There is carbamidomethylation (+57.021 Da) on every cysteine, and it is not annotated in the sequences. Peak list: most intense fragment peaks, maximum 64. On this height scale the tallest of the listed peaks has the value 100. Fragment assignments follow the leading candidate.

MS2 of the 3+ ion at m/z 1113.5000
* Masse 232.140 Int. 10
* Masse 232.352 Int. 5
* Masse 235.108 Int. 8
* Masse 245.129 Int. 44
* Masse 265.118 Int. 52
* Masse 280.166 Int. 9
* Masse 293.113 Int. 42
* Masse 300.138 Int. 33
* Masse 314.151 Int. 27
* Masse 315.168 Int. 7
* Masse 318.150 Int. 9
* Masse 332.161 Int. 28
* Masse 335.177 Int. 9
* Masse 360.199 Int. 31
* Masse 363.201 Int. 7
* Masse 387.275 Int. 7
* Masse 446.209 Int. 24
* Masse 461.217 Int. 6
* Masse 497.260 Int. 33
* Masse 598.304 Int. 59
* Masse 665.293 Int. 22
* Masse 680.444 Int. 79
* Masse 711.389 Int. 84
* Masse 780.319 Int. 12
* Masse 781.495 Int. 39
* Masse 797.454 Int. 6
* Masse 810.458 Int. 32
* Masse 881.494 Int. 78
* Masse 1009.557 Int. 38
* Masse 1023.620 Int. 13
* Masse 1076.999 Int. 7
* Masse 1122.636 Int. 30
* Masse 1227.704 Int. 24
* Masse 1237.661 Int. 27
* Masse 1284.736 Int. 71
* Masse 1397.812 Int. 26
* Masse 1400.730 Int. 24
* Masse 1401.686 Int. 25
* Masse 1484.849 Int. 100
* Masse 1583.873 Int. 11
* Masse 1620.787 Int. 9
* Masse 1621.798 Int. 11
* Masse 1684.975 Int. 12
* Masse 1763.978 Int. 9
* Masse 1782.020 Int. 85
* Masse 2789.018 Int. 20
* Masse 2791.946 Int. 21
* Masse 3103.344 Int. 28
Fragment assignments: 711.389 = y6; 881.494 = y8; 598.304 = y5; 265.118 = a2; 293.113 = b2; 1009.557 = y9; 497.260 = y4; 810.458 = y7; 360.199 = y3; 1122.636 = y10; 332.161 = int. PFS; 314.151 = int. PFS-18; 1237.661 = y11; 1400.730 = y12; 665.293 = int. PFSFAD; 232.140 = y2; 1076.999 = y19(2+)
ID: YEPFSFADDIGSNNCGYYDLQAVLTHQGR picked at isotope +1
Chance of being right: 0.90
Mods: only the fixed ones; Elemental formula: C147H209N39O49S; Calculated monoisotopic mass: 3336.4782 Da; Share of listed intensity explained: 45%; Protein's organism: Homo sapiens; Measured neutral mass: 3337.478 Da (M+1 peak)

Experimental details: Organism of origin: Homo sapiens. Protein digestion was performed with trypsin. Fragmentation technique: HCD.